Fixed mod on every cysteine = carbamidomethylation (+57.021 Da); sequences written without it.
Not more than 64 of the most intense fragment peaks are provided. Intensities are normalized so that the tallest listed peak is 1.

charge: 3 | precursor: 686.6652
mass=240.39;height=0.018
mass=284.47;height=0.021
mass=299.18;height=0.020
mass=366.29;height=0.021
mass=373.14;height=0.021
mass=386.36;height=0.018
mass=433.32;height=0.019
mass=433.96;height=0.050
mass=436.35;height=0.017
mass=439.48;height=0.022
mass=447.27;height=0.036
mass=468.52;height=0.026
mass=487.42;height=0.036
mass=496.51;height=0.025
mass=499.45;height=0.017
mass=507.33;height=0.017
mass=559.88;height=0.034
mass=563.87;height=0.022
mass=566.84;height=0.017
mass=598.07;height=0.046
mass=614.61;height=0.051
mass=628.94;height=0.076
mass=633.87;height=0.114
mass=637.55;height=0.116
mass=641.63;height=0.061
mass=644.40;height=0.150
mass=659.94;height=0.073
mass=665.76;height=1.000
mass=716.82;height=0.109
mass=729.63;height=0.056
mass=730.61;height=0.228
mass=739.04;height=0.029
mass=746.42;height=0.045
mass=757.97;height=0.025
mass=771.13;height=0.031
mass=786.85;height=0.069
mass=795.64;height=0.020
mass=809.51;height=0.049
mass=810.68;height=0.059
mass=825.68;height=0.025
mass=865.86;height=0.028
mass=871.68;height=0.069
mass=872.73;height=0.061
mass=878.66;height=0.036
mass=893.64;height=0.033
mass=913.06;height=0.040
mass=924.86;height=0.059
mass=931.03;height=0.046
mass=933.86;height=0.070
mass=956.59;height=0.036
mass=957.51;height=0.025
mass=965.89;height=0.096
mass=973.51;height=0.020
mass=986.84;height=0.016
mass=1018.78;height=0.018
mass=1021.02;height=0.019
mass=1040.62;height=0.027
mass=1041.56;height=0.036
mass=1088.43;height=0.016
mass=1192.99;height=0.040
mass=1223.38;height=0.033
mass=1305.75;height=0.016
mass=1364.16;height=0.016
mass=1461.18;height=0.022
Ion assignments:
mz,ion
447.27,y7++
644.40,y16+++
746.42,y6
810.68,b14++
865.86,y14++
965.89,y16++
1040.62,y8
Best match: KAQDALPFFM[Oxidation]M[Oxidation]HLGYEK
Assignment confidence: 90%
Modified residues: oxidation on M10 and oxidation on M11
Chemical formula: C94H140N22O26S2
Theoretical neutral mass: 2056.9751 Da
Matched intensity: 12%
Cleavages seen: 6 of 16
From protein: Cytoskeleton-associated protein 5 (CKAP5, Q14008)
Position in protein: 1037-1053

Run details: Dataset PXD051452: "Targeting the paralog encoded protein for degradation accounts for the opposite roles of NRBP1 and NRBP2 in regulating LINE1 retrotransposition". Material from Homo sapiens was analysed. Recorded for this sample: strain: MCF-7; material: cells; extract: immunoprecipitate, in-gel trypsin digest. Proteins were cut into peptides with trypsin. The fragment scans are low resolution (about ±0.5 m/z).